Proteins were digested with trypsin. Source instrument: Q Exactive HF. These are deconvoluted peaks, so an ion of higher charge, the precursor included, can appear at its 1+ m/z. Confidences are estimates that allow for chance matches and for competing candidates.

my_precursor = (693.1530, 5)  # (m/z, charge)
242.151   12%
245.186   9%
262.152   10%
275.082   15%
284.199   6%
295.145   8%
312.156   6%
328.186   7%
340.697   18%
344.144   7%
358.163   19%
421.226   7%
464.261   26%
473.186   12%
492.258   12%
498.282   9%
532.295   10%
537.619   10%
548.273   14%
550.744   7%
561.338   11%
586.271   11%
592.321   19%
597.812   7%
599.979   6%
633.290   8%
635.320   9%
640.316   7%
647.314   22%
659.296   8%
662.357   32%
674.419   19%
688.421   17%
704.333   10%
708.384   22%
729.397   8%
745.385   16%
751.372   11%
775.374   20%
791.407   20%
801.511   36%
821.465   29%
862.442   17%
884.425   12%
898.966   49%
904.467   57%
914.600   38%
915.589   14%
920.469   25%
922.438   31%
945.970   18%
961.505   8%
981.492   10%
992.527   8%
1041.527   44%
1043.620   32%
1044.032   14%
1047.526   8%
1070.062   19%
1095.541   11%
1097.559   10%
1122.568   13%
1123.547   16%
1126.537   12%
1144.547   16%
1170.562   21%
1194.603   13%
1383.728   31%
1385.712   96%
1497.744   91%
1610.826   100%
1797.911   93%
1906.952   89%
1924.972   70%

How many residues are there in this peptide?
Residues: 29.

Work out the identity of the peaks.
262.152 (y2 +SR), 498.282 (y4 +HV), 904.467 (y8), 1041.527 (y9 +H), 1170.562 (y10 +E), 635.320 (y11^2+ +V), 1497.744 (y13 +DI), 1610.826 (y14 +L), 537.619 (y14^3+), 898.966 (y15^2+ +W), 1924.972 (y16 +Q), 1070.062 (y18^2+ +TI), 464.261 (b4), 708.384 (b6 +PF), 821.465 (b7 +L), 981.492 (b8 +C[Carbamidomethyl]), 1095.541 (b9 +N), 548.273 (b9^2+), 1194.603 (b10 +V), 597.812 (b10^2+), 1906.952 (y16-H2O), 704.333 (b12-NH3^2+), 242.151 (int. IQ), 275.082 (int. C[Carbamidomethyl]N), 328.186 (int. DIV)

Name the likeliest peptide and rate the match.
1. IVHNPFLC[Carbamidomethyl]NVETIQWLDIVEHGSYVHVSR (confident, 99%)

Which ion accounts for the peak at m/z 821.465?
Ion: b7. m/z: 821.465. Corresponds to the first 7 residues (IVHNPFL), charge 1+.

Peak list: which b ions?
b4, b6, b7, b8, b9 and b10.

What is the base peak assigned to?
m/z 1610.826, ion y14, the last 14 residues (LDIVEHGSYVHVSR), charge 1+.

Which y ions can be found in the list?
y2, y4, y8, y9, y10, y11, y13, y14, y15, y16 and y18.